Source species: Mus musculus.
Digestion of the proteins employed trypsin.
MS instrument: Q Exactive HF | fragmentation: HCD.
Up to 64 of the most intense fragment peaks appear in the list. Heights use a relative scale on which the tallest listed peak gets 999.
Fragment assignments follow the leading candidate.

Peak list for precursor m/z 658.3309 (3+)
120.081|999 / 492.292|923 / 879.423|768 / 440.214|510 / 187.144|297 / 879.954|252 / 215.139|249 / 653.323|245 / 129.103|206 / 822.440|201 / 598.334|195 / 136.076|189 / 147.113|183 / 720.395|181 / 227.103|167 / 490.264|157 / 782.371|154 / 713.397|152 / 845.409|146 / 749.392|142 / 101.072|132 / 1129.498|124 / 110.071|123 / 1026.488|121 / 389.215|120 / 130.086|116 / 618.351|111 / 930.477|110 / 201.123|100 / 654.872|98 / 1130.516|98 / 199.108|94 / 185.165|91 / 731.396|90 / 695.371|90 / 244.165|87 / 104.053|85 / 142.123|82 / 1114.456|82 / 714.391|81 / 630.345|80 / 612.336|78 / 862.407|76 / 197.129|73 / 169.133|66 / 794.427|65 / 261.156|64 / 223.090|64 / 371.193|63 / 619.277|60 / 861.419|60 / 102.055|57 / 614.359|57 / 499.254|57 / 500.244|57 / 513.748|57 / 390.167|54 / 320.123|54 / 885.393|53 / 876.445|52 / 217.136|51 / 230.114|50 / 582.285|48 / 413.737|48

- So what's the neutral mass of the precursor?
  1971.971 Da, calculated as (m/z − 1.00728) × 3.

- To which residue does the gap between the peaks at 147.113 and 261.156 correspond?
  Subtraction gives 114.043, which matches the residue mass of asparagine (N) (114.043).

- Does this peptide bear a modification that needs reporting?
  Negative.

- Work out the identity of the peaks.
  - y1, 147.113
- y2, 261.156
- y4, 389.215
- y5, 490.264
- y6, 653.323
- y7, 782.371
- y8, 879.423
- y8^2+, 440.214
- y9, 1026.488
- y9^2+, 513.748
- y10, 1129.498
- b2, 215.139
- b6, 630.345
- b7, 731.396
- y1-18, 129.103
- y1-17, 130.086
- y8-18, 861.419
- b2-18, 197.129
- b5-18, 499.254
- b6-18, 612.336
- a2, 187.144
- internal PE-28, 199.108
- internal SL, 201.123
- internal PE, 227.103
- internal TQ, 230.114
- internal PEY, 390.167
- internal PEYTGA, 619.277
- imm(Q), 101.072
- imm(E), 102.055
- imm(F), 120.081
- imm(Y), 136.076

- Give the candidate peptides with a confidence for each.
  ITQSSLTICFPEYTGANK (confidence 0.99)